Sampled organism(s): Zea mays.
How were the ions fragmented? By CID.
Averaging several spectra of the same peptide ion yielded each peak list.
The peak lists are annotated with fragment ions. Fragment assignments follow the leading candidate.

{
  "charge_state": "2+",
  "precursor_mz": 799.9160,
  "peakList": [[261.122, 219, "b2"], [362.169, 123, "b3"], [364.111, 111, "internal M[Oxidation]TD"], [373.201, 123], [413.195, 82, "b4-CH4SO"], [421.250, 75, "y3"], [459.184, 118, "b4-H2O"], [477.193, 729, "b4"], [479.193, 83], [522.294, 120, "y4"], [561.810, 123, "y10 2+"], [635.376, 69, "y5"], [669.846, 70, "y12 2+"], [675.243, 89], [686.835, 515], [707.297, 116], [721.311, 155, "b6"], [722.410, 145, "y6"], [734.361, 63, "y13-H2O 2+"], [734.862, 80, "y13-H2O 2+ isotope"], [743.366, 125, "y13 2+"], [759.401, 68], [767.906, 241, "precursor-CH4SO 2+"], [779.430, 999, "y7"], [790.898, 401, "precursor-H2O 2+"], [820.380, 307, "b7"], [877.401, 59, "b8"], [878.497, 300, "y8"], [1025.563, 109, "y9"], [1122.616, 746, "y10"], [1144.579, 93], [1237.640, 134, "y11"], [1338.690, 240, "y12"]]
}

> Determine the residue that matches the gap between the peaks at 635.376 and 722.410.
Difference 87.034, in line with serine (S) (residue mass 87.032).

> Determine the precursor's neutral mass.
That works out to 1597.817 Da: (m/z − 1.00728) × 2.

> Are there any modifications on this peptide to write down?
Yes. Modification list: oxidation on M2.

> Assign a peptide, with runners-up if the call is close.
IM[Oxidation]TDPFVGSLTFVR
Probability: 99%
Other contenders: none

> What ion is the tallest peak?
Peak m/z 779.430 -> y7: the last 7 residues (GSLTFVR), charge 1+.

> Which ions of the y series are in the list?
y3, y4, y5, y6, y7, y8, y9, y10, y11, y12 and y13.